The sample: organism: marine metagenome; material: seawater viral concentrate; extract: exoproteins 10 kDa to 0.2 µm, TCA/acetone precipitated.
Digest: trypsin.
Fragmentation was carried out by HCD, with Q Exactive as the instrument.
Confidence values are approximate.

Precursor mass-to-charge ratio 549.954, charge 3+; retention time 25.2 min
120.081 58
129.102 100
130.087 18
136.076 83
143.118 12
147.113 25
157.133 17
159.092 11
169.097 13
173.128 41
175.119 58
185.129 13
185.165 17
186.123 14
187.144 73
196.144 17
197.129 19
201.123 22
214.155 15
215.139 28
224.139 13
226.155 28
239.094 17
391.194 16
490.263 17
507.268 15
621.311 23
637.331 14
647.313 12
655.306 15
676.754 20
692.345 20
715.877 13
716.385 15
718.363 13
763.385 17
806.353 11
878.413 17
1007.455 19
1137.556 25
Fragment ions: y1 +R (175.119), y4 +NFA (507.268), y5 +N (621.311), y6 +A (692.345), y7 +A (763.385), y8 +D (878.413), y9 +E (1007.455), y12^2+ +TGK (647.313), b2-H2O (224.139), a2 (214.155), immonium F (120.081)
Hits:
1. QLITGKEDAANNFAR (prob. 99%)
Theoretical neutral mass: 1646.8376 Da
Matched intensity: 27%
Bond coverage: 8 of 14
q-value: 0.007
Precursor neutral mass: 1646.840 Da